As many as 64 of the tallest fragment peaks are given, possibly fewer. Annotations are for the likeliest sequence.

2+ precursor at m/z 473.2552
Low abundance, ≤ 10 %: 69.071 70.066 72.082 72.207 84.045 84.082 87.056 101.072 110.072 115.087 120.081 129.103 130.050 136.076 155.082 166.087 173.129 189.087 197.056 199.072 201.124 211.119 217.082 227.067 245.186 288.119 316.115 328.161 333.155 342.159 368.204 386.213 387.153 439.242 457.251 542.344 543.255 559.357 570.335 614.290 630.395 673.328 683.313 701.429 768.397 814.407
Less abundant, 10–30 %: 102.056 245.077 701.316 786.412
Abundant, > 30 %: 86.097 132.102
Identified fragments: 84.045 = imm. E-18; 86.097 = imm. L/I; 102.056 = imm. E; 132.102 = y1; 173.129 = internal-SI-28; 201.124 = internal-SI; 217.082 = a2; 227.067 = b2-18; 245.077 = b2; 245.186 = y2; 288.119 = a3; 316.115 = b3; 342.159 = b7-18(2+); 386.213 = internal-ARAS; 387.153 = b4; 543.255 = b5; 559.357 = y5; 614.290 = b6; 630.395 = y6; 673.328 = a7; 683.313 = b7-18; 701.316 = b7; 701.429 = y7; 786.412 = a8; 814.407 = b8
Top hit: [+27.9949]-SEAARASIL [highly likely, 85%]; alternatively another sequence or form [less likely, 15%]
Molecular formula: C39H68N12O15; Precursor error: +3.3 ppm; Share of listed intensity explained: 79%; Backbone bonds with an ion: 7 of 8; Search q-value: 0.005; Protein match: Chaperonin GroEL (groEL, A0A0K2G9S5); Species: Nitrospira moscoviensis; Measured neutral mass: 944.496 Da; Order not fixed by the main ion series: S1-E2

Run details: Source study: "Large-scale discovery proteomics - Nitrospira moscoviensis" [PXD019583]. Origin (species): Nitrospira moscoviensis. Sample conditions: strain: M-1; genome: NZ_CP011801.1; material: cells; medium: NOB mineral salts medium with nitrite; setting: membrane bioreactor, steady state; extract: membrane protein fraction (DDM solubilised). Enzyme used for proteolysis: chymotrypsin. The instrument in this experiment was Q Exactive.